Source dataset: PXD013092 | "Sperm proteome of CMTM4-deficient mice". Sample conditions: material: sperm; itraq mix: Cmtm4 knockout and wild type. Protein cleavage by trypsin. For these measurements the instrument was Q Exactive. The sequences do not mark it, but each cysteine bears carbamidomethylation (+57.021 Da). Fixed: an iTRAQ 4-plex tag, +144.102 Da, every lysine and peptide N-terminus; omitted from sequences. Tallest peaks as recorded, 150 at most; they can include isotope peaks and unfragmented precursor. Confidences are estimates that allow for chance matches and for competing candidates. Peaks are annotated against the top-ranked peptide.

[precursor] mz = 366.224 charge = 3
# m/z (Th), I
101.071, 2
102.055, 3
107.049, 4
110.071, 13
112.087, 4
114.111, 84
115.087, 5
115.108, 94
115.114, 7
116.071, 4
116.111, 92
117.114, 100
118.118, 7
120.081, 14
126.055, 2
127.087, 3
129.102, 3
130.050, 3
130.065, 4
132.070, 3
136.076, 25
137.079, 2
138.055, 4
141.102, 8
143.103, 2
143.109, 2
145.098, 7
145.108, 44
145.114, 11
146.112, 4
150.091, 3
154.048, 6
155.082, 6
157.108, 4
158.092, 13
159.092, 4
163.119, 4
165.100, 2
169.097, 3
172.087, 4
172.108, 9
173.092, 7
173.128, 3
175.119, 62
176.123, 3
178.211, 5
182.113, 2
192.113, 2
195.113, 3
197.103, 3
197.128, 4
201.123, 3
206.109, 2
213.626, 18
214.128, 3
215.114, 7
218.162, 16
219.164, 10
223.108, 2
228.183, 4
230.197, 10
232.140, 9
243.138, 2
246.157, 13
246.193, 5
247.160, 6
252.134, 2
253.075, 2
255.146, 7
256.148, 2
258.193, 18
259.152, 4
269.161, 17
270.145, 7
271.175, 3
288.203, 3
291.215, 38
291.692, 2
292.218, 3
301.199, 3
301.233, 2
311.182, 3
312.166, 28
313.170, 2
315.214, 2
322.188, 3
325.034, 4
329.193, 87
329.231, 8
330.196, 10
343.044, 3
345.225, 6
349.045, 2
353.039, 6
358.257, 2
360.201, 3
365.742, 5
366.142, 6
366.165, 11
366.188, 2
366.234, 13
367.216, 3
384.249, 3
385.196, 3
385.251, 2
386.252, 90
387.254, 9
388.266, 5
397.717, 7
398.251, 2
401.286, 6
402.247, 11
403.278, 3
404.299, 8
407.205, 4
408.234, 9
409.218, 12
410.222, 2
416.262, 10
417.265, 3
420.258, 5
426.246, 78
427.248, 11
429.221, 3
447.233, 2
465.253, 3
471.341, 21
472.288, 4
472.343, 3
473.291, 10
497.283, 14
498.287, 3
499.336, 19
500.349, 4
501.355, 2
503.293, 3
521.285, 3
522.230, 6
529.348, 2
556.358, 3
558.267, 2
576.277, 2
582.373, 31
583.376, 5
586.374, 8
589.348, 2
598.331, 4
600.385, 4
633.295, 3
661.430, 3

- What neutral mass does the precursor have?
  From (m/z − 1.00728) × 3 we get 1095.650 Da.

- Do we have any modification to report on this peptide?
  No modifications to list.

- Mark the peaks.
  y1: 175.119
y2: 232.140
y3: 329.193
y3++: 165.100
y4: 426.246
y4++: 213.626
y5: 497.283
y6: 598.331
b1: 258.193
b2: 329.231
b3: 386.252
b4: 499.336
b5: 600.385
y1-H2O: 157.108
y1-NH3: 158.092
y2-H2O: 214.128
y2-NH3: 215.114
y3-H2O: 311.182
y3-NH3: 312.166
y4-H2O: 408.234
y4-NH3: 409.218
b5-H2O: 582.373
a1: 230.197
a2: 301.233
a3: 358.257
a4: 471.341
int PG-CO: 127.087
int AP-CO: 141.102
int TA-CO: 145.098
int PG: 155.082
int AP: 169.097
int TA: 173.092
int PP: 195.113
int PPG: 252.134
int TAP: 270.145
imm. R-NH3: 112.087
cleaved tag: 145.108
tag reporter: 114.111
tag reporter: 115.108
tag reporter: 115.114
tag reporter: 116.111
tag reporter: 117.114
tag reporter iso1: 118.118
cleaved tag iso1: 146.112
y1 iso1: 176.123
y3-NH3 iso1: 313.170
y3 iso1: 330.196
b3 iso1: 387.254
y4-NH3 iso1: 410.222
y4 iso1: 427.248
a4 iso1: 472.343
y5 iso1: 498.287
b5-H2O iso1: 583.376

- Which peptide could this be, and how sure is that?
  IAGITAPPGR, probability 99%

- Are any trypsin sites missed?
  Missed cleavages: none.

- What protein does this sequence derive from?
  Succinate--CoA ligase [ADP/GDP-forming] subunit alpha, mitochondrial (Suclg1, Q9WUM5), residues 286 to 295.

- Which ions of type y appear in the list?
  y1, y2, y3, y4, y5 and y6.

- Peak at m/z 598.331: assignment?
  The peak at m/z 598.331 is assigned to y6, which represents the last 6 residues (TAPPGR), charge 1+.